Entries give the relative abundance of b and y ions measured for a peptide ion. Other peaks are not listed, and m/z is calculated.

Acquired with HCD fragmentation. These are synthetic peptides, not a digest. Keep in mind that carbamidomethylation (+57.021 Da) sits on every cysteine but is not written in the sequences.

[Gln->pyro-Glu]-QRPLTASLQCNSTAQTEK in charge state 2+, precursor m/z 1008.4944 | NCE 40
(147.113,549) y1
(268.140,689) b2
(276.155,290) y2
(377.203,509) y3
(478.277,140) b4
(505.262,90) y4
(569.787,120) b10^2+
(576.299,150) y5
(579.325,170) b5
(650.362,270) b6
(737.394,529) b7
(764.378,50) y7
(850.478,609) b8
(978.537,999) b9
(1138.567,250) b10
(1252.610,260) b11
(1339.642,100) b12
(1440.690,130) b13
(1511.727,160) b14

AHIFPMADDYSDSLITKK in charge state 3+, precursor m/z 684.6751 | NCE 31
(147.113,109) y1
(209.103,999) b2
(275.208,140) y2
(283.658,62) b5^2+
(322.187,734) b3
(376.255,312) y3
(384.697,31) b7^2+
(446.261,31) y8^2+
(469.256,484) b4
(489.340,156) y4
(527.793,94) y9^2+
(566.309,140) b5
(585.306,31) y10^2+
(602.424,78) y5
(642.820,16) y11^2+
(678.338,62) y12^2+
(689.456,234) y6
(697.349,265) b6
(768.386,125) b7
(782.343,62) b14^2+
(792.385,453) y14^2+
(804.483,219) y7
(865.919,172) y15^2+
(883.413,31) b8
(891.515,546) y8
(922.461,31) y16^2+
(998.440,250) b9
(1054.578,140) y9
(1161.503,16) b10
(1169.605,109) y10
(1284.632,78) y11
(1355.669,94) y12
(1486.709,16) y13

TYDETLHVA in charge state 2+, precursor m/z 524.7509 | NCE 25
(189.123,30) y2
(265.118,440) b2
(326.182,80) y3
(380.145,90) b3
(430.693,30) b7^2+
(439.266,40) y4
(474.227,80) y8^2+
(480.227,50) b8^2+
(509.188,30) b4
(540.314,110) y5
(669.357,120) y6
(784.384,999) y7
(860.378,40) b7
(947.447,90) y8

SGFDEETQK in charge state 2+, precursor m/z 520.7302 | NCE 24
(145.061,170) b2
(147.113,110) y1
(275.171,40) y2
(292.129,180) b3
(376.219,110) y3
(407.156,130) b4
(448.703,639) y7^2+
(477.214,60) y8^2+
(505.262,160) y4
(536.199,40) b5
(634.304,310) y5
(665.241,40) b6
(749.331,999) y6
(766.289,20) b7
(894.348,30) b8
(896.400,340) y7
(953.421,120) y8

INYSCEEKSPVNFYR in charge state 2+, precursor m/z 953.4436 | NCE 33
(175.119,180) y1
(228.134,569) b2
(338.182,110) y2
(391.198,170) b3
(478.230,60) b4
(485.251,110) y3
(599.294,170) y4
(638.260,20) b5
(698.362,20) y5
(714.832,160) y11^2+
(758.348,310) y12^2+
(767.303,50) b6
(795.415,969) y6
(839.880,460) y13^2+
(882.447,999) y7
(896.345,40) b7
(896.902,330) y14^2+
(1010.542,519) y8
(1024.440,40) b8
(1111.472,140) b9
(1139.584,400) y9
(1268.627,320) y10
(1428.658,290) y11
(1515.690,320) y12
(1678.753,120) y13
(1792.796,20) y14

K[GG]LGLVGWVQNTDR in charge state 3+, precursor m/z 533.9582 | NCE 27
(175.119,50) y1
(290.146,30) y2
(317.151,80) y5^2+
(356.229,40) b2
(366.685,120) y6^2+
(391.194,90) y3
(413.251,20) b3
(434.756,120) b7^2+
(459.725,30) y7^2+
(484.290,20) b8^2+
(505.237,440) y4
(526.335,100) b4
(537.770,20) y9^2+
(548.319,10) b9^2+
(625.403,170) b5
(633.295,999) y5
(682.425,390) b6
(732.363,370) y6
(868.504,519) b7
(918.443,20) y7
(967.572,100) b8
(975.464,50) y8